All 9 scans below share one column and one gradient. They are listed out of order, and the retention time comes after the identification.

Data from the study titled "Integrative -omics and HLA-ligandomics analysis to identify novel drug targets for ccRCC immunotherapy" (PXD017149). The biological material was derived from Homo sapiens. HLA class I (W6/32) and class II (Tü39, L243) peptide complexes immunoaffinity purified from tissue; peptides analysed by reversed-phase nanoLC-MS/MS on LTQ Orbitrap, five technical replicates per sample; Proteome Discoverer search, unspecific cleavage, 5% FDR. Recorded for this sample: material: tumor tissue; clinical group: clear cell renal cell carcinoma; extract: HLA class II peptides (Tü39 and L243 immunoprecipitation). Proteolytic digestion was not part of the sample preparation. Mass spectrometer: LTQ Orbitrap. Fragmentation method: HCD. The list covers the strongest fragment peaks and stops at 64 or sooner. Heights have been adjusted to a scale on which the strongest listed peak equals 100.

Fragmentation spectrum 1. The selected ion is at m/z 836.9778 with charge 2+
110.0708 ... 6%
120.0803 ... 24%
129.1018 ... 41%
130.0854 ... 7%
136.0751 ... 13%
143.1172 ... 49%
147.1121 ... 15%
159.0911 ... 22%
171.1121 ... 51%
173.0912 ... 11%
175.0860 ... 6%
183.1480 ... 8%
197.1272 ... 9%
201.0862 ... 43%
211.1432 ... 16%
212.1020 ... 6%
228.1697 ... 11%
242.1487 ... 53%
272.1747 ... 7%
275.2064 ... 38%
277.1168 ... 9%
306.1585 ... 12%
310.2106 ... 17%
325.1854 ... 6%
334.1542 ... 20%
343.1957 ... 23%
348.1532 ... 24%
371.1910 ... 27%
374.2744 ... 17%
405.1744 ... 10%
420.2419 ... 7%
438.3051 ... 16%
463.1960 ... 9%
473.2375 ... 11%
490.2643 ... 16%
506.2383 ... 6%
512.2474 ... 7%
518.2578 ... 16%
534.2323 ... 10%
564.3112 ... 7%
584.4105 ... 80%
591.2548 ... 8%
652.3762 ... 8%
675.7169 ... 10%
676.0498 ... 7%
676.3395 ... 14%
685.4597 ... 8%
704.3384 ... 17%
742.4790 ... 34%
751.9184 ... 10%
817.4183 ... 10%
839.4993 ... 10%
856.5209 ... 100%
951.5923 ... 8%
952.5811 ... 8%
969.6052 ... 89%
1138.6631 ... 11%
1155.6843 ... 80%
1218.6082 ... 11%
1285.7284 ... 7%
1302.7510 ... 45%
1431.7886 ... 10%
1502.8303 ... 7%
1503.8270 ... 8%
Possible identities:
1. GIAEFWINGTPLVKK | 0.99
Assignments:
120.0803: imm. F
129.1018: y_1-H2O
130.0854: y_1-NH3
143.1172: a_2
147.1121: y_1
159.0911: imm. W
171.1121: b_2
173.0912: int(AE-CO)
183.1480: int(PL-CO)
201.0862: int(AE)
211.1432: int(PL)
228.1697: int(VK)
242.1487: b_3
275.2064: y_2
277.1168: int(EF)
306.1585: int(FW-CO)
310.2106: int(PLV)
334.1542: int(FW)
343.1957: a_4
348.1532: int(AEF)
371.1910: b_4
374.2744: y_3
438.3051: int(PLVK)
463.1960: int(EFW)
490.2643: a_5
518.2578: b_5
534.2323: int(AEFW)
584.4105: y_5
676.3395: a_6
685.4597: y_6
704.3384: b_6
742.4790: y_7
751.9184: y_13 2+
817.4183: b_7
839.4993: y_8-NH3
856.5209: y_8
951.5923: y_9-H2O
952.5811: y_9-NH3
969.6052: y_9
1138.6631: y_10-NH3
1155.6843: y_10
1285.7284: y_11-NH3
1302.7510: y_11
1431.7886: y_12
1502.8303: y_13
1503.8270: y_13 isotope
RT (min): 74.6

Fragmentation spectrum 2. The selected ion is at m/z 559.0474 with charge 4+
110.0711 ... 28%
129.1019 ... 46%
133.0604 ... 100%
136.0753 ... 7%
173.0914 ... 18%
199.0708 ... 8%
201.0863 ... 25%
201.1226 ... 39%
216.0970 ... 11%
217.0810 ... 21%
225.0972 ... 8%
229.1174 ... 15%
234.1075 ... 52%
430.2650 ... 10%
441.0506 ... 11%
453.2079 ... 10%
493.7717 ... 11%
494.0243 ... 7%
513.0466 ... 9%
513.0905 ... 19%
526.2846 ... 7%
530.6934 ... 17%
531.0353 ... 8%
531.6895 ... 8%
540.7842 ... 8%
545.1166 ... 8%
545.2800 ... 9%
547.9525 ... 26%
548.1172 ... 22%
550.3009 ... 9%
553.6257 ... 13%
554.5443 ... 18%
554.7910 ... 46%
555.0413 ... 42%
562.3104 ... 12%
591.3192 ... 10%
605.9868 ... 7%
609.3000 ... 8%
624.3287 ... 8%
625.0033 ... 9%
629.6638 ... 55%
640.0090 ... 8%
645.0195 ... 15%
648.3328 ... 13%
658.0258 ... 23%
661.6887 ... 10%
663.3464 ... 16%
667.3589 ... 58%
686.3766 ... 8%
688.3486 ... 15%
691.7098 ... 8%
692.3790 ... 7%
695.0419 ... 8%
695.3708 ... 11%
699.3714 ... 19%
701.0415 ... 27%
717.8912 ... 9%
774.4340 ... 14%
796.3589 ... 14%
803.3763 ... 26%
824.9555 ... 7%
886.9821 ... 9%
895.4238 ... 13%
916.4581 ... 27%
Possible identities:
1. DLSHGSAQVKGHGKKVADALTN | 0.99
Assignments:
110.0711: imm. H
133.0604: y_1
201.1226: a_2
216.0970: y_2-H2O
217.0810: y_2-NH3
225.0972: int(SH)
229.1174: b_2
234.1075: y_2
453.2079: b_4
554.5443: parent-H2O 4+
554.7910: parent-NH3 4+
555.0413: parent-NH3 4+ isotope
605.9868: b_18 3+
609.3000: b_12 2+
629.6638: b_19 3+
640.0090: y_19 3+
667.3589: b_20 3+
701.0415: b_21 3+
774.4340: y_15-H2O 2+
796.3589: b_8
895.4238: b_9
RT (min): 34.2

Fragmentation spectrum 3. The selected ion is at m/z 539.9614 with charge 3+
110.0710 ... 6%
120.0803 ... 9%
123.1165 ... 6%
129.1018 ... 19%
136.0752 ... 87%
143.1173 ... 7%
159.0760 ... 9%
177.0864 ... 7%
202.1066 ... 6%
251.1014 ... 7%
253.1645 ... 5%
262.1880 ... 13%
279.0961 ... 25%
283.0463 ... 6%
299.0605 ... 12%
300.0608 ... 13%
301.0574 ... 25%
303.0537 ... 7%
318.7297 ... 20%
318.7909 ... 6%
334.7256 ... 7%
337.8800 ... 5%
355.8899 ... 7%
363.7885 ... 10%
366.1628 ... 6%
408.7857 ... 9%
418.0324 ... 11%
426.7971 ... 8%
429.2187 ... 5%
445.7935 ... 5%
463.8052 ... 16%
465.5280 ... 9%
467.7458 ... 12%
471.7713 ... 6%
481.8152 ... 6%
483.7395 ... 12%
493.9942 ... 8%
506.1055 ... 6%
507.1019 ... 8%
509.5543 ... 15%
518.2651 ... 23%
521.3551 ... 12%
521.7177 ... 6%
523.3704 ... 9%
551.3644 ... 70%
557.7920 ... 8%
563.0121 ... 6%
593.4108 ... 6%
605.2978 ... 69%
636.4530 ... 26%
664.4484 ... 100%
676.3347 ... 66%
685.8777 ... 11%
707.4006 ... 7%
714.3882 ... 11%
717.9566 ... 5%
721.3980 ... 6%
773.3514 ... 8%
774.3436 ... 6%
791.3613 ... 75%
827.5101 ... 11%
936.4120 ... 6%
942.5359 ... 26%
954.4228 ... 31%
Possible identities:
1. APRLLIYDASNRATG | 0.99
Assignments:
136.0752: imm. Y
159.0760: y_2-H2O
177.0864: y_2
251.1014: int(YD-CO)
279.0961: int(YD)
429.2187: int(ASNR)
471.7713: b_8 2+
518.2651: y_5
523.3704: a_5
551.3644: b_5
593.4108: int(PRLLI)
605.2978: y_6
636.4530: a_6
664.4484: b_6
676.3347: y_7
685.8777: b_12 2+
721.3980: b_13 2+
773.3514: y_8-H2O
791.3613: y_8
827.5101: b_7
936.4120: y_9-H2O
942.5359: b_8
954.4228: y_9
RT (min): 52.5

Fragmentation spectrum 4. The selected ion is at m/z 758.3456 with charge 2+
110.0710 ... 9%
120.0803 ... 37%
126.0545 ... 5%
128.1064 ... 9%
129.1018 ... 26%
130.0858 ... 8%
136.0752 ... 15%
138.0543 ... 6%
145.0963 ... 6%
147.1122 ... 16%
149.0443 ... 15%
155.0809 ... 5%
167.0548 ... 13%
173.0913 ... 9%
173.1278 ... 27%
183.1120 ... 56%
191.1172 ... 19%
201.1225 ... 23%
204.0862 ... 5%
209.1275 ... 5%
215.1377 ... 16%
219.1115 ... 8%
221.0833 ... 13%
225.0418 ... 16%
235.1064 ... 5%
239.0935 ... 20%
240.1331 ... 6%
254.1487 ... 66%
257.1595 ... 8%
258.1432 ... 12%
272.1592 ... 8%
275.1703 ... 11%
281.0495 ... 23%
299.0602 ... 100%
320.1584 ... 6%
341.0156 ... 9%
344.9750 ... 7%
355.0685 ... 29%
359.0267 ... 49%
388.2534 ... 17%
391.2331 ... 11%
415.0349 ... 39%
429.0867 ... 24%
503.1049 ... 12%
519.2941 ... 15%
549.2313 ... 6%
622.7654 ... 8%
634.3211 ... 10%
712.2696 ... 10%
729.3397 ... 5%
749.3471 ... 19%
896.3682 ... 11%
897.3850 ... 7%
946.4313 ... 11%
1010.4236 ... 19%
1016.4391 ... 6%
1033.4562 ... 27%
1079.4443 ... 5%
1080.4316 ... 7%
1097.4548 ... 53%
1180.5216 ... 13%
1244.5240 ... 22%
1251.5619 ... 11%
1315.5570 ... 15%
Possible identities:
1. VTAFSNM[+15.9949]DDMLQK | 0.99
Assignments:
120.0803: imm. F
129.1018: y_1-H2O
130.0858: y_1-NH3
145.0963: int(TA-CO)
147.1122: y_1
155.0809: int(TA-H2O)
173.0913: int(TA)
173.1278: a_2
183.1120: b_2-H2O
191.1172: int(AF-CO)
201.1225: b_2
219.1115: int(AF)
235.1064: int(FS)
254.1487: b_3-H2O
257.1595: y_2-H2O
258.1432: y_2-NH3
272.1592: b_3
275.1703: y_2
320.1584: int(TAF)
388.2534: y_3
519.2941: y_4
549.2313: y_9 2+
622.7654: y_10 2+
634.3211: y_5
749.3471: y_6
946.4313: y_8-CH4SO
1010.4236: y_8
1033.4562: y_9-CH4SO
1079.4443: y_9-H2O
1080.4316: y_9-NH3
1097.4548: y_9
1180.5216: y_10-CH4SO
1244.5240: y_10
1251.5619: y_11-CH4SO
1315.5570: y_11
RT (min): 51.9

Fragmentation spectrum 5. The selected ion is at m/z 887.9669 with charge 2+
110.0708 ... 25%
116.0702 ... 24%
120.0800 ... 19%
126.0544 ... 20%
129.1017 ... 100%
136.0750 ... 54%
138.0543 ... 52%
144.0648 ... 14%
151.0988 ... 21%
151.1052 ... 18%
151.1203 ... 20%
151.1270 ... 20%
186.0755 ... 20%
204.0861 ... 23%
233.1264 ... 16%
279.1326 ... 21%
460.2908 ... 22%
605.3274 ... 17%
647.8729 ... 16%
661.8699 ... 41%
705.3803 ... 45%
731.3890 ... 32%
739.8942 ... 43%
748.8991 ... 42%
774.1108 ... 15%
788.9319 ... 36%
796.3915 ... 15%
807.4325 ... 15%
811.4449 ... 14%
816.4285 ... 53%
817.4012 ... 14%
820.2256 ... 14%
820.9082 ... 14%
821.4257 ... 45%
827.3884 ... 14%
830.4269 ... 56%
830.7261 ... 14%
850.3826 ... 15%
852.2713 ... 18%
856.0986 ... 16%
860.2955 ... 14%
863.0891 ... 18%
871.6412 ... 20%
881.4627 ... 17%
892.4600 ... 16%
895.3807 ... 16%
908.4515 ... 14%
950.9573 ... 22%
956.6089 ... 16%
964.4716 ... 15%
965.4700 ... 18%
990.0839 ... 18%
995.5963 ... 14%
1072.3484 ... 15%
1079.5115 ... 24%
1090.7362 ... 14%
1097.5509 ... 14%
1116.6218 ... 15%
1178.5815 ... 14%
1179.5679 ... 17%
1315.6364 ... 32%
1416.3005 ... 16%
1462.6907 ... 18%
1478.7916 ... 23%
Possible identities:
1. LAKFHVDRNQLSSYP | 0.99
Assignments:
110.0708: imm. H
116.0702: y_1
120.0800: imm. F
136.0750: imm. Y
279.1326: y_2
460.2908: b_4
605.3274: b_10 2+
661.8699: b_11 2+
705.3803: b_12 2+
739.8942: b_13-H2O 2+
748.8991: b_13 2+
811.4449: b_7
821.4257: b_14-H2O 2+
830.4269: b_14 2+
964.4716: y_8
965.4700: y_8 isotope
1079.5115: y_9
1178.5815: y_10
1315.6364: y_11
1462.6907: y_12
1478.7916: b_13-H2O
RT (min): 50.1

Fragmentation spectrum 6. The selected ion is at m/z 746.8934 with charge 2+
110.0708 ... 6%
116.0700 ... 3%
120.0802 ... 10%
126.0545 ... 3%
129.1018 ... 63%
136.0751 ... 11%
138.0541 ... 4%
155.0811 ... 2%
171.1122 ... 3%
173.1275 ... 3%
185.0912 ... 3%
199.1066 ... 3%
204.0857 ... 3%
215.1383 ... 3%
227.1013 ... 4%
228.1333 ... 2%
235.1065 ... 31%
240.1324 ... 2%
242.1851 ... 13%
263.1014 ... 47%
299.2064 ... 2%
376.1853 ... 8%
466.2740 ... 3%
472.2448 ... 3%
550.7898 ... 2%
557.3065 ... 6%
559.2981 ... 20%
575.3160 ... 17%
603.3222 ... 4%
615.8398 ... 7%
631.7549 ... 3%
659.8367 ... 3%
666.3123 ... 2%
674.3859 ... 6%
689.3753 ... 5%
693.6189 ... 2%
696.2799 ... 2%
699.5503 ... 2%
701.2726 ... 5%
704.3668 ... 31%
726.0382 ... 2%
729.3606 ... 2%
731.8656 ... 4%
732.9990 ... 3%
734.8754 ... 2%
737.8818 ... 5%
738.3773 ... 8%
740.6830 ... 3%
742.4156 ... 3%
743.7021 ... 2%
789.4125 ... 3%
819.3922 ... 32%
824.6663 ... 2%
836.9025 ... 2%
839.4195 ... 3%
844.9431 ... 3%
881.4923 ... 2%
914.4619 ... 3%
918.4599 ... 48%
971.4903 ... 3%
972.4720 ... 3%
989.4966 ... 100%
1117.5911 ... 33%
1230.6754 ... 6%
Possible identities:
1. DFLKAVDTNRASVG | 0.99
Assignments:
120.0802: imm. F
171.1122: int(AV)
235.1065: a_2
242.1851: int(LK)
263.1014: b_2
299.2064: int(KAV)
376.1853: b_3
472.2448: y_5-NH3
550.7898: y_11-NH3 2+
557.3065: b_5-H2O
559.2981: y_11 2+
575.3160: b_5
603.3222: y_6
615.8398: y_12 2+
659.8367: b_12 2+
674.3859: b_6
689.3753: y_13 2+
704.3668: y_7
737.8818: parent-H2O 2+
738.3773: parent-NH3 2+
789.4125: b_7
819.3922: y_8
918.4599: y_9
971.4903: y_10-H2O
972.4720: y_10-NH3
989.4966: y_10
1117.5911: y_11
1230.6754: y_12
RT (min): 53.9

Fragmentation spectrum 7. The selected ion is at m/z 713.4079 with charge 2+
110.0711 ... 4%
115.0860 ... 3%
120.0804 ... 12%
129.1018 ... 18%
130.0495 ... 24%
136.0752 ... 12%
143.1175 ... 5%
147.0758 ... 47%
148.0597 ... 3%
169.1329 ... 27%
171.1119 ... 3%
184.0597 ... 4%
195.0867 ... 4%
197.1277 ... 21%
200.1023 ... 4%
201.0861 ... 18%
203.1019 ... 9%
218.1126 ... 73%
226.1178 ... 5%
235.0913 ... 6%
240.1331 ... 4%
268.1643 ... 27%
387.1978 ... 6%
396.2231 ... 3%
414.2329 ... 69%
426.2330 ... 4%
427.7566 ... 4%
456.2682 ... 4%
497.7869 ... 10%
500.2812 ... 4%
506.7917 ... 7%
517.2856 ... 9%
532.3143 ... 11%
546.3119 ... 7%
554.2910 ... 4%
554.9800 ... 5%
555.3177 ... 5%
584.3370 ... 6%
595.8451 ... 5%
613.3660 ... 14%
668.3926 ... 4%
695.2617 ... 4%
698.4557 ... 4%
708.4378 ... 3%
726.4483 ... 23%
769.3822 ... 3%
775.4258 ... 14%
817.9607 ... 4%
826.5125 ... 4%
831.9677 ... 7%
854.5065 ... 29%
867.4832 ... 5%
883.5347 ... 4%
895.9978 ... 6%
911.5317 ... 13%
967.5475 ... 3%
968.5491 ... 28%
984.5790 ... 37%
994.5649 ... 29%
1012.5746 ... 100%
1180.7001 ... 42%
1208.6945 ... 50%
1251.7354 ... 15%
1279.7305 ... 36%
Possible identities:
1. ETRILLQGTPVAQ | 0.90
2. TERILLQGTPVAQ | 0.10
These differ by one swap of neighbours.
Assignments for the first candidate:
130.0495: y_1-NH3
143.1175: int(VA-CO)
147.0758: y_1
169.1329: int(PV-CO)
171.1119: int(VA)
197.1277: int(PV)
200.1023: y_2-H2O
201.0861: y_2-NH3
203.1019: a_2
218.1126: y_2
268.1643: int(PVA)
387.1978: b_3
396.2231: y_4-H2O
414.2329: y_4
427.7566: b_7 2+
456.2682: b_8 2+
497.7869: b_9-H2O 2+
500.2812: b_4
506.7917: b_9 2+
546.3119: b_10-H2O 2+
554.2910: y_6-H2O
555.3177: b_10 2+
595.8451: b_11-H2O 2+
613.3660: b_5
698.4557: a_6
708.4378: b_6-H2O
726.4483: b_6
826.5125: a_7
854.5065: b_7
883.5347: a_8
911.5317: b_8
984.5790: a_9
994.5649: b_9-H2O
1012.5746: b_9
1180.7001: a_11
1208.6945: b_11
1251.7354: a_12
1279.7305: b_12
RT (min): 58.5

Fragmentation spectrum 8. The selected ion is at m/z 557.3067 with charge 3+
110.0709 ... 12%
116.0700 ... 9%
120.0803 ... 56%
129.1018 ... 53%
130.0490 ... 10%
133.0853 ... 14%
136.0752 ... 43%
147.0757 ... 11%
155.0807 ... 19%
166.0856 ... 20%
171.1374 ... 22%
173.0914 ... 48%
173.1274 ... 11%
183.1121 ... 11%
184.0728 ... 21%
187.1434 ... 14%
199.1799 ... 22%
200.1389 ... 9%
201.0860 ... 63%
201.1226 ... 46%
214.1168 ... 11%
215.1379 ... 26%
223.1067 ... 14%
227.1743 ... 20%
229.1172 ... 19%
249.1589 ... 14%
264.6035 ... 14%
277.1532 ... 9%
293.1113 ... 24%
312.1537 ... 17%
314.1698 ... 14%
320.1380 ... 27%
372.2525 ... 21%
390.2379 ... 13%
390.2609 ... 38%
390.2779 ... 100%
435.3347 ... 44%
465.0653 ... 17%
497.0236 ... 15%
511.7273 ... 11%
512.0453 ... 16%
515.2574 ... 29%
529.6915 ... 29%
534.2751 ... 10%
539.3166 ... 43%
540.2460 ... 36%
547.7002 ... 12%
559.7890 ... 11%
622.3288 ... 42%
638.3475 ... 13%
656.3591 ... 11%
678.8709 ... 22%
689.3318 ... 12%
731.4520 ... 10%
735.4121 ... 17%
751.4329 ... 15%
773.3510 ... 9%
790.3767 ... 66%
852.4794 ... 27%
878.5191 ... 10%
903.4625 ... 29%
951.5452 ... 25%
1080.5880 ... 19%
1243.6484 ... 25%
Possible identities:
1. AELIYEVTLKSFEK | 0.99
Assignments:
120.0803: imm. F
129.1018: y_1-H2O
136.0752: imm. Y
173.0914: a_2
201.0860: b_2
314.1698: b_3
390.2379: int(LIY)
622.3288: y_10 2+
638.3475: y_5
678.8709: y_11 2+
735.4121: y_12 2+
751.4329: y_6
852.4794: y_7
951.5452: y_8
1080.5880: y_9
1243.6484: y_10
RT (min): 72.9

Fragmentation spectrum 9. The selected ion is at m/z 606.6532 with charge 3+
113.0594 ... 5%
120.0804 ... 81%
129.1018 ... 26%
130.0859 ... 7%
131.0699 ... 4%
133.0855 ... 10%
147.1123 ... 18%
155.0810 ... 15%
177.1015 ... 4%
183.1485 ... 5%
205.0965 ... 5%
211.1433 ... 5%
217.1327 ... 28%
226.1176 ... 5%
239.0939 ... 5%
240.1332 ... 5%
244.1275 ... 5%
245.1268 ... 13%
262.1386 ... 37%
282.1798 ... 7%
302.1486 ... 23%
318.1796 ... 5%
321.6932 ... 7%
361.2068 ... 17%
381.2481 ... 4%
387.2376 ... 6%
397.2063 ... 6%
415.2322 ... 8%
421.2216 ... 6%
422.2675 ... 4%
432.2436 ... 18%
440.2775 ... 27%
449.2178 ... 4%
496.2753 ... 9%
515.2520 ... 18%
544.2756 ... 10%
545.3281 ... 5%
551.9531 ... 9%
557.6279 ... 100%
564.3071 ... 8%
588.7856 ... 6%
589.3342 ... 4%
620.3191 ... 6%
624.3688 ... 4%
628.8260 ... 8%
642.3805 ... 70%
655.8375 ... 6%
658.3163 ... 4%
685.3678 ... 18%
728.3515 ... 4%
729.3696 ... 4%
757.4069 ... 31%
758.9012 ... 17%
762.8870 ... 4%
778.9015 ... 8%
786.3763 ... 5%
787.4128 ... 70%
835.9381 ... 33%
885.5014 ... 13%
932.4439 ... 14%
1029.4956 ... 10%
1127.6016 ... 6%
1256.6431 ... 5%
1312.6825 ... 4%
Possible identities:
1. FPGFLENQKDPLAVDK | 0.99
Assignments:
120.0804: imm. F
129.1018: y_1-H2O
130.0859: y_1-NH3
147.1123: y_1
155.0810: int(PG)
177.1015: int(GF-CO)
183.1485: int(PL-CO)
205.0965: int(GF)
211.1433: int(PL)
217.1327: a_2
244.1275: y_2-H2O
245.1268: b_2
262.1386: y_2
282.1798: int(PLA)
302.1486: b_3
318.1796: int(GFL)
321.6932: y_6 2+
361.2068: y_3
381.2481: int(PLAV)
397.2063: int(DPLA)
415.2322: int(PGFL)
421.2216: a_4
432.2436: y_4
449.2178: b_4
496.2753: int(PLAVD)
544.2756: int(PGFLE)
545.3281: y_5
557.6279: y_15 3+
564.3071: y_10 2+
588.7856: b_10 2+
624.3688: y_6-H2O
628.8260: y_11 2+
642.3805: y_6
658.3163: int(PGFLEN)
685.3678: y_12 2+
729.3696: b_13 2+
757.4069: y_7
758.9012: y_13 2+
778.9015: b_14 2+
787.4128: y_14 2+
835.9381: y_15 2+
885.5014: y_8
1127.6016: y_10
1256.6431: y_11
RT (min): 67.8